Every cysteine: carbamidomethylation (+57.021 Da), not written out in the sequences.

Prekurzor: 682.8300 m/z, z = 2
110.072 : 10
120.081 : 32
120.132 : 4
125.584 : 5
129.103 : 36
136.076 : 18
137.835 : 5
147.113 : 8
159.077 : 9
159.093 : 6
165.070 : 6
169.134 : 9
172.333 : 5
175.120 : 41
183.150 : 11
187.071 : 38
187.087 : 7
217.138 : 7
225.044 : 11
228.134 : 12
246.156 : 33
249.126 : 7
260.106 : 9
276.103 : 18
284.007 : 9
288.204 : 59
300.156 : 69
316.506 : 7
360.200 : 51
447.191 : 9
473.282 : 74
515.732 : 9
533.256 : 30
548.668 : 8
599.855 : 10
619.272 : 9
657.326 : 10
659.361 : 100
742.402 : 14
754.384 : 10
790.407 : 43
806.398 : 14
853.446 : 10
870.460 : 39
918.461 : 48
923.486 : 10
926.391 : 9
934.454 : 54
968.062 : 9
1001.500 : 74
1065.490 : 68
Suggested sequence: DAIM(+15.99)QMWLNAR (prob. 0.90) / DAIMQM(+15.99)WLNAR (prob. 0.10)
Mods: oxidation on M4; Calculated mass: 1363.6377 Da; Share of listed intensity explained: 61%; Taxon: Homo sapiens
Peaks accounted for, taking the likeliest candidate:
a2	159.077
immonium W	159.093
y1	175.120
b2	187.071
internal-LN	228.134
y2	246.156
internal-QM	260.106
internal-M(+15.99)Q	276.103
b3	300.156
y3	360.200
b4	447.191
y4	473.282
y8(2+)	533.256
y5	659.361
y6	790.407
y7	918.461
y8-64	1001.500
y8	1065.490

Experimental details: Source organism: Homo sapiens. Enzyme: trypsin. The spectra were recorded with HCD fragmentation.